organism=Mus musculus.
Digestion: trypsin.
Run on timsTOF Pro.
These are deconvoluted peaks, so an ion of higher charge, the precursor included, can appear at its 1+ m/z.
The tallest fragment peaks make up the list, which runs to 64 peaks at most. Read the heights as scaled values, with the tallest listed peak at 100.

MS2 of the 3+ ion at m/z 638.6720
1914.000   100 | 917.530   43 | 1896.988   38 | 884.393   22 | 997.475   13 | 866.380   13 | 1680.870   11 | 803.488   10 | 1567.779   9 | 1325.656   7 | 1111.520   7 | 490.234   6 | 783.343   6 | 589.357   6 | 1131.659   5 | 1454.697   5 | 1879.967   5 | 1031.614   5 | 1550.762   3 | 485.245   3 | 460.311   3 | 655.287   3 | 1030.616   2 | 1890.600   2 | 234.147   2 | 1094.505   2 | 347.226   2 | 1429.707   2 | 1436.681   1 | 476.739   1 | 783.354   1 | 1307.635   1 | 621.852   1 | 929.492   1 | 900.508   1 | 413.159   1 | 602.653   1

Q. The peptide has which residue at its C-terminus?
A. Lysine, written K.

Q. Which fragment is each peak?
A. 234.15 is y2 +SK, 347.23 is y3 +I, 460.31 is y4 +L, 589.36 is y5 +E, 803.49 is y6 +K(+86.04), 917.53 is y7 +N, 1030.62 is y8 +L, 1131.66 is y9 +T, 413.16 is b3 +M(+15.99)QH, 655.29 is b5 +LE, 783.34 is b6 +Q, 884.39 is b7 +T, 997.48 is b8 +L, 1111.52 is b9 +N, 1325.66 is b10 +K(+86.04), 1454.70 is b11 +E, 1567.78 is b12 +L, 1680.87 is b13 +I, 900.51 is y7-NH3, 621.85 is y10-NH3++, 866.38 is b7-H2O, 490.23 is b8-H2O++, 1094.51 is b9-NH3, 1307.64 is b10-H2O, 1436.68 is b11-H2O, 1550.76 is b12-NH3, 1914.00 is precursor

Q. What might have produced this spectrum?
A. M(+15.99)QHLEQTLNK(+86.04)ELISK (confidence 90%)